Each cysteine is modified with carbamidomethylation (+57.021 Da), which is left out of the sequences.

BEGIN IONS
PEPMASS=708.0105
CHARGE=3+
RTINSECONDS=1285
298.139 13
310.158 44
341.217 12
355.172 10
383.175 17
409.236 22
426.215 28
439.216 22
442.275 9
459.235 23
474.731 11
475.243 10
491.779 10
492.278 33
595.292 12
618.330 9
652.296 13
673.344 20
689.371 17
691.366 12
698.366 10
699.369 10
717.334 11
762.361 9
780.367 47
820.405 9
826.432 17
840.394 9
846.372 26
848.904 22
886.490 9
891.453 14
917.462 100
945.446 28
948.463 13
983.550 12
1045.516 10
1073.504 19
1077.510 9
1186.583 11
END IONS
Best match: unknown

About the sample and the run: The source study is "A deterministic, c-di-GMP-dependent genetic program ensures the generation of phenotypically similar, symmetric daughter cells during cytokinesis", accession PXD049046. organism=Myxococcus xanthus. Sample details: material: cells; treatment: biotin 100 µM and cephalexin 35 µg/ml; time: 4 h; medium: 1% CTT liquid medium; extract: streptavidin enrichment of biotinylated proteins, on-bead tryptic digest. Peptides were produced with trypsin as the protease. Run on Orbitrap Exploris 480, fragmented with HCD.